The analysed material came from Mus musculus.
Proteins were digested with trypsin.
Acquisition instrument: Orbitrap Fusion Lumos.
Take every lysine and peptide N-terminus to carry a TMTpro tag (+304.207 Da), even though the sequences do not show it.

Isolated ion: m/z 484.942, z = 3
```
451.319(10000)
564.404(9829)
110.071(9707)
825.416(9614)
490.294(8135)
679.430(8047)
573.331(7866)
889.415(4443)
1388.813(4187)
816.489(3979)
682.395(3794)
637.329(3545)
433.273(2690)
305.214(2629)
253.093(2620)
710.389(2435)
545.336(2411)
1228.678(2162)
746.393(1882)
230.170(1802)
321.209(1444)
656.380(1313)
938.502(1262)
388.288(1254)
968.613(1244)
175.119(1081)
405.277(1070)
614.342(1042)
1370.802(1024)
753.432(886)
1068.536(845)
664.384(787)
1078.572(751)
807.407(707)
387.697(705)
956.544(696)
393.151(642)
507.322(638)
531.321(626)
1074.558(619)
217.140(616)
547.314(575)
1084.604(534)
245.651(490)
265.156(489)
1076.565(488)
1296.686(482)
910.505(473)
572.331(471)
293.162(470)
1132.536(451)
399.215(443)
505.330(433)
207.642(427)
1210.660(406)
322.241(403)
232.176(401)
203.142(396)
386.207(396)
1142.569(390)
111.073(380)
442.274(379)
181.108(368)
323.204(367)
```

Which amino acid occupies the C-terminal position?
K (lysine).

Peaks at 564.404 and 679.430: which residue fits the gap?
Difference 115.026, in line with aspartate (D) (residue mass 115.027).

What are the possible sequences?
QGM[Oxidation]HDLK, probability 99%

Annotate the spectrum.
imm(H) (110.071), imm(H) iso1 (111.073), internal HD (253.093), whole tag (305.214), b4^2+ (387.697), a1 (405.277), b1 (433.273), y1 (451.319), b2 (490.294), y2 (564.404), b3-CH4SO (573.331), b3 (637.329), y3 (679.430), b4-CH4SO (710.389), y4 (816.489), b5-CH4SO (825.416), b5 (889.415), b6-CH4SO (938.502), y6-CH4SO (956.544)

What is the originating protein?
Phosphatidylinositol 3-kinase catalytic subunit type 3 (Pik3c3, Q6PF93), residues 138 to 144.